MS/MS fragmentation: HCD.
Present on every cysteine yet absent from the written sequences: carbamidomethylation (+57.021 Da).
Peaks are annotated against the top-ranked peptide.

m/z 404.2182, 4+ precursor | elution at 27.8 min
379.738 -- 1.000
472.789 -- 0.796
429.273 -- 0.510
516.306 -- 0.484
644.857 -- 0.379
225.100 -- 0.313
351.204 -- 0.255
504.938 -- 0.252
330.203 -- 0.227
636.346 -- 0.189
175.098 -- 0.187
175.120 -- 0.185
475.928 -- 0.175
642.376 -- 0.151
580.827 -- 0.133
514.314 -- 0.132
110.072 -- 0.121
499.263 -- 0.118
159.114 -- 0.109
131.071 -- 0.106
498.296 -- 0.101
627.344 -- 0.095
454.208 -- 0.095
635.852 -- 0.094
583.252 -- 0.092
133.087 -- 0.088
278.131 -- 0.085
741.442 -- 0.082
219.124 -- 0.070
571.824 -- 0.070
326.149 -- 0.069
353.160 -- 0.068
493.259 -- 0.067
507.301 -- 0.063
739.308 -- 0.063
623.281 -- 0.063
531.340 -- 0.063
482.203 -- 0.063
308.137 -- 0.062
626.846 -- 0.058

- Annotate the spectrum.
  175.120 (y(1)); 531.340 (y(4)); 330.203 (y(5) 2+); 379.738 (y(6) 2+); 429.273 (y(7) 2+); 472.789 (y(8) 2+); 516.306 (y(9) 2+); 580.827 (y(10) 2+); 644.857 (y(11) 2+); 475.928 (y(12) 3+); 504.938 (y(13) 3+); 326.149 (b(3)); 454.208 (b(4)); 583.252 (b(5)); 514.314 (y(4)-NH3); 642.376 (y(5)-NH3); 741.442 (y(6)-NH3); 507.301 (y(9)-H2O 2+); 571.824 (y(10)-H2O 2+); 635.852 (y(11)-H2O 2+); 636.346 (y(11)-NH3 2+); 308.137 (b(3)-H2O); 739.308 (b(7)-H2O); 225.100 (int. SH); 353.160 (int. SHQ); 482.203 (int. SHQE); 110.072 (imm(H))

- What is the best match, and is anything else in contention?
  TSHQESSVVQSLRR
How sure: 0.99

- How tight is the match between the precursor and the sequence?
  Calculated m/z 404.2143 implies an error of +9.6 ppm.